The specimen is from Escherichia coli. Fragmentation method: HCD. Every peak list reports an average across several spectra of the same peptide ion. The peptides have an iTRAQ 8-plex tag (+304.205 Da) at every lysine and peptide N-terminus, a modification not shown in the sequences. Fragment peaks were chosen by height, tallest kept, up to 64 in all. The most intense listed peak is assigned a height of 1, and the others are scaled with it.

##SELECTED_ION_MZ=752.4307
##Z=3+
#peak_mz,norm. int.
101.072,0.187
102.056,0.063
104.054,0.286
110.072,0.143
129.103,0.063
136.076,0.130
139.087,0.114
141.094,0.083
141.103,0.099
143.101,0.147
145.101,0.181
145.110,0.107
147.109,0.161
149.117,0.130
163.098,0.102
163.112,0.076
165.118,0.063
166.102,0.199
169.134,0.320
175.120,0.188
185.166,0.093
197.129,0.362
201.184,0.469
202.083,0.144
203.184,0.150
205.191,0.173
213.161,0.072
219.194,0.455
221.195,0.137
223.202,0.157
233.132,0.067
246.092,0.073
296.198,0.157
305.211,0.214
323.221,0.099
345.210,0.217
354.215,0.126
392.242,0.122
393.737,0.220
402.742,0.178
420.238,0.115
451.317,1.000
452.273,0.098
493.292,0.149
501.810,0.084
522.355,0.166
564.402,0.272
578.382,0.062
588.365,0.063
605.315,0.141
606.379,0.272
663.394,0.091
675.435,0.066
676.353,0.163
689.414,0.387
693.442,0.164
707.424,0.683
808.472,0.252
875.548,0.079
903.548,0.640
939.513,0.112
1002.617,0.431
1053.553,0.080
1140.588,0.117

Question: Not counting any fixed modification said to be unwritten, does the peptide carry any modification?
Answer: No, nothing to report.

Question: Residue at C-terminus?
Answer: Lysine, i.e. K.

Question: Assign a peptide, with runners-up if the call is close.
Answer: STLTPVVISNMDEIK, probability 0.99

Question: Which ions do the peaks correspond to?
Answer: 102.056 (E immonium) | 104.054 (M immonium) | 169.134 (int PV-28) | 185.166 (int VI-28) | 197.129 (int PV) | 202.083 (int SN) | 213.161 (int VI) | 246.092 (int NM) | 296.198 (int PVV) | 305.211 (intact tag) | 392.242 (b1) | 451.317 (y1) | 493.292 (b2) | 564.402 (y2) | 578.382 (a3) | 588.365 (b3-18) | 606.379 (b3) | 675.435 (y3-18) | 689.414 (b4-18) | 693.442 (y3) | 707.424 (b4) | 808.472 (y4) | 875.548 (a6) | 903.548 (b6) | 939.513 (y5) | 1002.617 (b7) | 1053.553 (y6) | 1140.588 (y7)

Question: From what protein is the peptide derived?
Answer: PTS system glucose-specific EIIA component (crr, P69783), residues 134 to 148.

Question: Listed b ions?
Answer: b1, b2, b3, b4, b6 and b7.

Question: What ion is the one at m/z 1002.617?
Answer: The ion observed at m/z 1002.617 is b7. It represents the first 7 residues (STLTPVV), charge 1+.